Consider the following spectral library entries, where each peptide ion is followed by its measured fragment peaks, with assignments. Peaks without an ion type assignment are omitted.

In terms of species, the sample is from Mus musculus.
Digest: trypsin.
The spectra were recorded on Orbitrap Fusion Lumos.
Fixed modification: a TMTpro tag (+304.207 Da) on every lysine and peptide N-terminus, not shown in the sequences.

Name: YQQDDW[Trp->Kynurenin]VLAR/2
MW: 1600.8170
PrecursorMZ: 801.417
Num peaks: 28
136.0754 7 immonium Y
158.0921 5 y1-17
175.1188 49 y1
185.1279 4 int(LA)
229.1292 9 y2-17
246.1562 8 y2
290.1498 4 int(W[Trp->Kynurenin]V)
305.2142 37 intact tag
306.1083 5 int(DW[Trp->Kynurenin])
342.2139 10 y3-17
359.2397 9 y3
440.2828 16 a1
458.3065 8 y4
468.2774 39 b1
596.3359 15 b2
631.3563 45 y5-17
648.3828 100 y5
724.3956 9 b3
763.4101 60 y6
792.9043 5 precursor-17^2
839.4216 20 b4
878.4373 6 y7
954.4467 23 b5
1006.4953 9 y8
1117.5280 8 y9-17
1134.5508 15 y9
1144.5248 15 b6
1243.5919 11 b7
Confidence in the match: 0.90

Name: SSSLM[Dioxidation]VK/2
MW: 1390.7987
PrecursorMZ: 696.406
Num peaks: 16
305.2131 45 intact tag
364.2502 11 a1
392.2447 32 b1
451.2838 10 a2
451.3179 100 y1
479.2784 17 b2
550.3852 32 y2
566.3069 29 b3
651.3953 18 a4
679.3921 31 b4
687.8969 15 precursor-17^2
713.4146 36 y3
826.5012 24 y4
842.4210 77 b5
941.4882 71 b6
1000.5579 28 y6
Confidence in the match: 0.90

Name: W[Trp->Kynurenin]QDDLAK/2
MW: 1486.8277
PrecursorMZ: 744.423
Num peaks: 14
305.2143 71 intact tag
451.3202 100 y1
495.2897 35 b1
522.3579 54 y2
595.3550 10 a2
623.3475 20 b2
635.4418 42 y3
738.3747 34 b3
750.4709 31 y4
853.4019 98 b4
865.4953 20 y5
966.4877 54 b5
993.5548 29 y6
1037.5269 48 b6
Confidence in the match: 0.90

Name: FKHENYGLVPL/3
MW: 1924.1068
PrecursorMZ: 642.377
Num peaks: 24
110.0712 8 immonium H
120.0806 3 immonium F
136.0755 3 immonium Y
229.1543 73 y2
305.2140 5 intact tag
452.2820 3 b1
728.9100 2 y10-17^2
884.5836 11 b2
1021.6431 12 b3
1122.6901 3 a4
1150.6854 20 b4
1236.7345 2 a5
1246.7189 2 b5-18
1264.7280 37 b5
1399.7968 19 a6
1409.7833 3 b6-18
1427.7920 19 b6
1466.7954 2 b7-18
1467.7906 3 b7-17
1484.8127 100 b7
1569.9015 27 a8
1597.8979 27 b8
1668.9736 2 a9
1696.9618 3 b9
Confidence in the match: 0.99